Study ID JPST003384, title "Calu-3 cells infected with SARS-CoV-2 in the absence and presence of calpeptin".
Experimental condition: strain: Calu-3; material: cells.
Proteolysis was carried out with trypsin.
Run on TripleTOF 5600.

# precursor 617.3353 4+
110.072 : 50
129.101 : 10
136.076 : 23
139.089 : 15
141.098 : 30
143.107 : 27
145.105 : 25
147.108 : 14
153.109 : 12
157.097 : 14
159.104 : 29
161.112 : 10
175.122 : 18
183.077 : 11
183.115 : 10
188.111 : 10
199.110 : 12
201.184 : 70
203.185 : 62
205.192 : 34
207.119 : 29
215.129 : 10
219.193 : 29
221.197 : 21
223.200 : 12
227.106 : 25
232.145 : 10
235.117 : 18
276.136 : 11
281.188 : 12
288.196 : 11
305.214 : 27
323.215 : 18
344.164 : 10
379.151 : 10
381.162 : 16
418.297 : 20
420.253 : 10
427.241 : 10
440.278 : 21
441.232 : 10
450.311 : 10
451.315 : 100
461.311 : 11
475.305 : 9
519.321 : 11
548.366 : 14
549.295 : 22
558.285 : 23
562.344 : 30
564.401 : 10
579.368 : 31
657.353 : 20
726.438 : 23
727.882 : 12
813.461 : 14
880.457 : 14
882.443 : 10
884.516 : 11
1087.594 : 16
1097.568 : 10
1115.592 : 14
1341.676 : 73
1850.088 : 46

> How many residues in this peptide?
Length: 16 residues.

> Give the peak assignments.
y1 at 451.32, b9 at 1341.68, y2 at 579.37, y2-17 at 562.34, b7^2+ at 558.29, y3 at 726.44, b7-18^2+ at 549.30, y4 at 813.46, b7 at 1115.59, b10^2+ at 727.88, y5 at 884.52, b1 at 461.31, b5^2+ at 441.23, b7-18 at 1097.57

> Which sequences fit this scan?
(itraq8)-RFGSEFSPELQASFQK(itraq8)
Certainty: 99%
Also possible: none in contention

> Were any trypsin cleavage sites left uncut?
1, located after R1.